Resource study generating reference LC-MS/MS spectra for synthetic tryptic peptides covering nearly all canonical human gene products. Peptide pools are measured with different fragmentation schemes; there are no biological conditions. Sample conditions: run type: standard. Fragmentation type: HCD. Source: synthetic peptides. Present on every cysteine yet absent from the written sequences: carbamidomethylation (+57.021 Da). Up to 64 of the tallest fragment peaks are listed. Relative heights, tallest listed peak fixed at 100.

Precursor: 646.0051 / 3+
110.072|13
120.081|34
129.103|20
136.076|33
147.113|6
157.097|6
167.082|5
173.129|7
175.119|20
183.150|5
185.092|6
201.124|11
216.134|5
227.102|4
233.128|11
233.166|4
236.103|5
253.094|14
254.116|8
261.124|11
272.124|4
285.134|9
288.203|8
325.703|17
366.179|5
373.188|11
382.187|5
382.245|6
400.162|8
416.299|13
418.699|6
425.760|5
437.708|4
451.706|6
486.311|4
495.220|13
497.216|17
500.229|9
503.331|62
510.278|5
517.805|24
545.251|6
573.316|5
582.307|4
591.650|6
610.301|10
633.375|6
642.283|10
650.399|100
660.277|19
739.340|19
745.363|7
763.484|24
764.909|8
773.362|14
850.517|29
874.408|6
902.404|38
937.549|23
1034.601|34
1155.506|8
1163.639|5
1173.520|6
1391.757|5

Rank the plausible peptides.
YPFHDIEPSSLFSKIR
Confidence: 0.99

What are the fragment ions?
mz,ion
110.072,imm(H)
120.081,imm(F)
136.076,imm(Y)
157.097,internal-PS-CO
167.082,internal-PS-H2O
173.129,internal-SL-CO
175.119,y1
185.092,internal-PS
201.124,internal-SL
216.134,internal-SK
227.102,internal-EP
233.128,a2
253.094,internal-HD
254.116,internal-PSS-H2O
261.124,b2
272.124,internal-PSS
285.134,internal-FH
288.203,y2
325.703,y5²⁺
366.179,internal-HDI
382.187,internal-PFH
382.245,y6²⁺
400.162,internal-FHD
416.299,y3
425.760,y7²⁺
451.706,b7²⁺
495.220,internal-HDIE
497.216,internal-PFHD
500.229,b8²⁺
503.331,y4
510.278,y13³⁺
517.805,y9²⁺
545.251,b4
573.316,y10-H2O²⁺
591.650,y15³⁺
610.301,internal-PFHDI
633.375,y5-NH3
650.399,y5
660.277,b5
739.340,internal-PFHDIE
745.363,a6
763.484,y6
764.909,y13²⁺
773.362,b6
850.517,y7
874.408,a7
902.404,b7
937.549,y8
1034.601,y9
1155.506,b10-H2O
1163.639,y10
1173.520,b10
1391.757,y12